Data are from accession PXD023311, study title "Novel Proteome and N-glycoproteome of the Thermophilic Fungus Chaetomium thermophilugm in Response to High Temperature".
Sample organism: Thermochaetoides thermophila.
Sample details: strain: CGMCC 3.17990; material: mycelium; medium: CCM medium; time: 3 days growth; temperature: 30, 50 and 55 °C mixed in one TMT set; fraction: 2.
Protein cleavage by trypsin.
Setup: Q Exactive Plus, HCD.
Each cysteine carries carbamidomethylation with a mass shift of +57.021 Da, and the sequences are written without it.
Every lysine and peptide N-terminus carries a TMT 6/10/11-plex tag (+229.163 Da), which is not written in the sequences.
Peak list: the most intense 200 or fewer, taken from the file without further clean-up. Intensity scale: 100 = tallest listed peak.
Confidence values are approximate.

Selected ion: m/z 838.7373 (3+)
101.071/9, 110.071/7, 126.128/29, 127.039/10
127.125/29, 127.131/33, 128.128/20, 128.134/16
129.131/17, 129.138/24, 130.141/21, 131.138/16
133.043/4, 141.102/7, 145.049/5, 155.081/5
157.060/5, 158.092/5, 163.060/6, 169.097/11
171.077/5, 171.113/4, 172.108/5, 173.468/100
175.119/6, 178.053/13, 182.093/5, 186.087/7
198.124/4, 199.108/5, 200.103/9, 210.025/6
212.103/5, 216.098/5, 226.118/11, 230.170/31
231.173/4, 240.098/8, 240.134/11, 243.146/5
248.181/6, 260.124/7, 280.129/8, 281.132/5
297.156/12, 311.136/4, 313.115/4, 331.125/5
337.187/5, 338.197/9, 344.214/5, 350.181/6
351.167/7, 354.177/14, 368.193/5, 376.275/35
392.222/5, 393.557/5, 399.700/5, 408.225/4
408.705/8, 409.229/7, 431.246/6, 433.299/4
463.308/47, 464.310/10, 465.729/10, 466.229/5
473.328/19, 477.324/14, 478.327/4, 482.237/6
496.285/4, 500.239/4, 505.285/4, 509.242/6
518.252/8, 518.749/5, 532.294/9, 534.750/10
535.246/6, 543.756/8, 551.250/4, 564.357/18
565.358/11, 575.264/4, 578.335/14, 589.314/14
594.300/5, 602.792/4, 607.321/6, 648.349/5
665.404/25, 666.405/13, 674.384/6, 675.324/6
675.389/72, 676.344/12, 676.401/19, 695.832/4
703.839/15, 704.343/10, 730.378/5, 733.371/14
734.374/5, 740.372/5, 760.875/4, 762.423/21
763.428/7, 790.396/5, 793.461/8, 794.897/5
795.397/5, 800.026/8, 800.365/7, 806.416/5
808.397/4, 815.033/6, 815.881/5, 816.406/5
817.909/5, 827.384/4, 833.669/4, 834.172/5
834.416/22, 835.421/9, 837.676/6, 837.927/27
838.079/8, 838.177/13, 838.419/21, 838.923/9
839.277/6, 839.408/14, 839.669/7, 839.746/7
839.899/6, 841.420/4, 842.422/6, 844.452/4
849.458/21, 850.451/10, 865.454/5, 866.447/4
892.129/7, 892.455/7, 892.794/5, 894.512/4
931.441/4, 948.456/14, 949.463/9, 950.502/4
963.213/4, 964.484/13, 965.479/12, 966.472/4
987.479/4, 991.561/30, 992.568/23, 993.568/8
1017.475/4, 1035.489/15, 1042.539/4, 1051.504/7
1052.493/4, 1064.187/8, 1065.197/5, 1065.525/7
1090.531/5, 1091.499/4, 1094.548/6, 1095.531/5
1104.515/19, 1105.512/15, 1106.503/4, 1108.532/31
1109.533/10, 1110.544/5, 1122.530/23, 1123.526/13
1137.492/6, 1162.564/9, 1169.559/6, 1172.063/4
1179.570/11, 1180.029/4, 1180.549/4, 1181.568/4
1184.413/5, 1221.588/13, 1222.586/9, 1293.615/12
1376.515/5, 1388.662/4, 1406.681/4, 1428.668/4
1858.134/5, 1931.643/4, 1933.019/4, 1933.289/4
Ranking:
1) NSTGSGTNSSVNAGSDSSPDSK (confidence 99%)
Modifications: only the fixed ones | Matched intensity: 43% | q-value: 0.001 | Protein: Uncharacterized protein (CTHT_0032810, G0S5F8) | Protein's organism: Chaetomium thermophilum | Residues the ladder does not order: none
Matched peaks: 376.28 (y1) | 463.31 (y2) | 578.34 (y3) | 675.39 (y4) | 338.20 (y4 2+) | 762.42 (y5) | 849.46 (y6) | 964.48 (y7) | 1051.50 (y8) | 1108.53 (y9) | 1179.57 (y10) | 1293.62 (y11) | 740.37 (y13 2+) | 344.21 (b1) | 431.25 (b2) | 532.29 (b3) | 589.31 (b4) | 676.34 (b5) | 733.37 (b6) | 834.42 (b7) | 948.46 (b8) | 1035.49 (b9) | 1122.53 (b10) | 1221.59 (b11) | 1406.68 (b13) | 1090.53 (y9-H2O) | 1091.50 (y9-NH3) | 816.41 (b7-H2O) | 931.44 (b8-NH3) | 1017.48 (b9-H2O) | 1104.52 (b10-H2O) | 1388.66 (b13-H2O) | 648.35 (a5) | 806.42 (a7) | 216.10 (AGS internal) | 331.13 (AGSD internal) | 230.17 (whole tag) | 126.13 (tag reporter) | 127.13 (tag reporter) | 127.13 (tag reporter) | 128.13 (tag reporter) | 128.13 (tag reporter) | 129.13 (tag reporter) | 129.14 (tag reporter) | 130.14 (tag reporter) | 131.14 (tag reporter) | 231.17 (whole tag isotope) | 464.31 (y2 isotope) | 734.37 (b6 isotope) | 763.43 (y5 isotope) | 835.42 (b7 isotope) | 949.46 (b8 isotope) | 965.48 (y7 isotope) | 1105.51 (b10-H2O isotope) | 1109.53 (y9 isotope) | 1110.54 (y9 2nd isotope) | 1123.53 (b10 isotope) | 1222.59 (b11 isotope)